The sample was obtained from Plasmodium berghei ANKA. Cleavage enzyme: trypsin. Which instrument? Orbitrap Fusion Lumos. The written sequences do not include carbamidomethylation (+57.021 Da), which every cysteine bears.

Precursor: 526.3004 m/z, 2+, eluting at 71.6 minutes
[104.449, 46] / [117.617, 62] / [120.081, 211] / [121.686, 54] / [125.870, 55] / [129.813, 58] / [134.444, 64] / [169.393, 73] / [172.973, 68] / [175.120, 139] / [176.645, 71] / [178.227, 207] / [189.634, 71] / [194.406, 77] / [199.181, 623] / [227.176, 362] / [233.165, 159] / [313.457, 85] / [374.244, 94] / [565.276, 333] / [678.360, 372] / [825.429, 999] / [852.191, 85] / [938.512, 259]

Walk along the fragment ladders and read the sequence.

Since the precursor at m/z 526.3004 has charge 2+, its neutral mass is 1050.586 Da.

With water plus a proton (19.018) as the starting point, the y ladder from the C-terminus reads:
y1 175.120: +156.102 = R
y? 565.276: +390.156 = residues left unassigned
y? 678.360: +113.084 = L/I
y? 825.429: +147.069 = F
y? 938.512: +113.083 = L/I
Intact peptide (MH+) less the final y ion: 113.08 = L/I

Reading the b ions from the N-terminus, with a proton (1.007) as the start:
b2 227.176: +226.169 = perhaps L/I + L/I
b3 374.244: +147.068 = F

Partial sequence: LLFL[390.156]R. L stands for leucine or isoleucine, which have the same mass.

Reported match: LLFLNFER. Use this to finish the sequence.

390.156 = NFE (calculated 390.154)
Calculated mass 1050.586 Da; observed 1050.586 Da.

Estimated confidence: near certain, 99%
Fragment assignments: y6 = 825.429, a2 = 199.181, y5 = 678.360, b2 = 227.176, y4 = 565.276, y7 = 938.512, imm(F) = 120.081, y1 = 175.120, b3 = 374.244